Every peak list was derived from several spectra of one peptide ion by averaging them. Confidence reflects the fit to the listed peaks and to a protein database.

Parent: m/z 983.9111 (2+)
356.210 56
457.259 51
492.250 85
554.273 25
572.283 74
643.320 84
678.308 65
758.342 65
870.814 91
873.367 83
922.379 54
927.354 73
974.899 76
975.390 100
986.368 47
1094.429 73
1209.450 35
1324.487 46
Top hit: ILETDADDGDEDGEYGPR
Estimated probability: 0.99
Cleavages seen: 11 of 17
Order not fixed by the main ion series: G9-D10, E11-D12, G13-E14, Y15-R18
Interpreted peaks:
ion	m/z
b3	356.21
b4	457.26
y4	492.25
b5-H2O	554.27
b5	572.28
b6	643.32
y6	678.31
b7	758.34
y16 2+	870.81
b8	873.37
y8	922.38
y17 2+	927.35
precursor-H2O 2+	974.90
precursor-NH3 2+	975.39
y10	1094.43
y11	1209.45
y12	1324.49

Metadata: Taxon: Zea mays. Fragmented using CID.